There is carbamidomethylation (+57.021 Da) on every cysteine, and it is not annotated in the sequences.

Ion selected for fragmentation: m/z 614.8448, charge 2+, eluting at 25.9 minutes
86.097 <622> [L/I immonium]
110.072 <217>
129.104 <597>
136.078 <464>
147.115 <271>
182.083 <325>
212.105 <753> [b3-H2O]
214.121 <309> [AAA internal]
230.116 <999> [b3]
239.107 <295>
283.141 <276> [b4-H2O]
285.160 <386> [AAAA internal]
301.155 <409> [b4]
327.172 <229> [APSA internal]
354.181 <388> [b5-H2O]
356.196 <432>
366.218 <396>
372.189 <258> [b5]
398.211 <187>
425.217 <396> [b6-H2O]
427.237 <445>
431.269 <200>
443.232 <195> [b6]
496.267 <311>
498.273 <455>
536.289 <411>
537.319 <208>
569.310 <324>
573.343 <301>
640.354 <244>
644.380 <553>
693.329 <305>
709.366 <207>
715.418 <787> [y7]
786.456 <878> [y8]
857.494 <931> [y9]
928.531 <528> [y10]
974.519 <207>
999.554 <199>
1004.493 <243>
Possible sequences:
  AASAAAALAPSATR	strong
Mods: none
Chemical formula: C51H89N17O18
Matched intensity: 52%
Backbone bonds with an ion: 5 of 13
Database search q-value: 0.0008
Taxon: Homo sapiens
Peptide ends: one end was not made by the enzyme

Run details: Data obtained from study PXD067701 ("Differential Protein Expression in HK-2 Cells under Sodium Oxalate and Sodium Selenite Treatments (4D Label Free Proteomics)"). Taxon: Homo sapiens. The sample: strain: HK-2; material: cells; treatment: sodium oxalate. Proteolysis was carried out with trypsin. The measurements used Q Exactive as the mass spectrometer and HCD for fragmentation.